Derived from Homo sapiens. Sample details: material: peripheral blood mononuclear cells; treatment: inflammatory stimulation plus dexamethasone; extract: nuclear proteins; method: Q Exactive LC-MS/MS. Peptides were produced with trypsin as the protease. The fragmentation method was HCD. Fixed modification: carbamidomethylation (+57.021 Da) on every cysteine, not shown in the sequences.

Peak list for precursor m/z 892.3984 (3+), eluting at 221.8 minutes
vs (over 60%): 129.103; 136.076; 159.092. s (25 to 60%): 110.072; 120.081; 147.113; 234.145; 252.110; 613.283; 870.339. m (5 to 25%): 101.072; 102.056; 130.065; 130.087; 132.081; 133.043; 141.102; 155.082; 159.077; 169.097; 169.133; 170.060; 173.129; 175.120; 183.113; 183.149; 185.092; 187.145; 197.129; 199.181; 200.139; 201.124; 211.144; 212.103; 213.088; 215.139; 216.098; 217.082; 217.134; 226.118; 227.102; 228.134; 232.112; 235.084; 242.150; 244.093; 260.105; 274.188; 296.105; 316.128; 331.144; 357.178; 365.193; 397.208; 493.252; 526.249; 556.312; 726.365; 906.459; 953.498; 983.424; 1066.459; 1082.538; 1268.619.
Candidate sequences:
  NHLQM[Oxidation]DDITCYWENLLSEYSK | almost certain
PTMs: oxidation on M5; Theoretical neutral mass: 2674.1680 Da; Matched intensity: 72%; Bond coverage: 14 of 20; Organism: Homo sapiens; Precursor neutral mass: 2674.173 Da
Assigned peaks:
imm Y: 136.076
y1-H2O: 129.103
imm W: 159.092
y5: 613.283
b7: 870.339
imm H: 110.072
y2: 234.145
b2: 252.110
y1: 147.113
y6: 726.365
imm C(cam): 133.043
y3: 397.208
internal-LS: 201.124
imm Q: 101.072
internal-IT: 215.139
y1-NH3: 130.087
y8: 953.498
y9: 1082.538
b8: 983.424
b3: 365.193
internal-EN: 244.093
internal-IT-H2O: 197.129
imm E: 102.056
internal-IT-CO: 187.145
b4: 493.252
internal-NL: 228.134
b9-H2O: 1066.459
b2-NH3: 235.084
internal-LS-H2O: 183.113
internal-ENL: 357.178
internal-LQ: 242.150
internal-EN-CO: 216.098
y4: 526.249
internal-LS-CO: 173.129
y10: 1268.619
internal-NL-CO: 200.139
internal-WE: 316.128
internal-SE: 217.082